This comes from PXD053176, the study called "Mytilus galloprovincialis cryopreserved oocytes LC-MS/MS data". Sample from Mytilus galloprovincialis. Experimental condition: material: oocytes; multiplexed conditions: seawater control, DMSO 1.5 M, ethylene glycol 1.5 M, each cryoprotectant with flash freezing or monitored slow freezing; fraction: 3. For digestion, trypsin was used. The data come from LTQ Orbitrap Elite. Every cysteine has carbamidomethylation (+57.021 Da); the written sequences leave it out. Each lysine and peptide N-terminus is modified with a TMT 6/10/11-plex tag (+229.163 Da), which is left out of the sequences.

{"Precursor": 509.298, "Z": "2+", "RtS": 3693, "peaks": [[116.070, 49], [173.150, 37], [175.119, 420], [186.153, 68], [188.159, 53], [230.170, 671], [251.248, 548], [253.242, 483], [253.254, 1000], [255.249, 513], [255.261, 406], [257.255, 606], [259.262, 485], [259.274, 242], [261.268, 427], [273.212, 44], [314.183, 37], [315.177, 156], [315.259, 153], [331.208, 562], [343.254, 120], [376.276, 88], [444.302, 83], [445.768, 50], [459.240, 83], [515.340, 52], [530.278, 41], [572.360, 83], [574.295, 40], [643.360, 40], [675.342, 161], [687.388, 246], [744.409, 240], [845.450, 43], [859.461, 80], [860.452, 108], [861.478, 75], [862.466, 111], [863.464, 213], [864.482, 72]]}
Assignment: ITAGDGVR
P(correct): 99%
Alternatives: none in contention
Formula: C40[13C]4H77N12[15N]O14; Taxon: Mytilus galloprovincialis
Peak annotations: y1 (175.119); y3 (331.208); y6 (574.295); y7 (675.342); b1 (343.254); b2 (444.302); b3 (515.340); b4 (572.360); b5 (687.388); b6 (744.409); y3-NH3 (314.183); a1 (315.259); intact tag (230.170)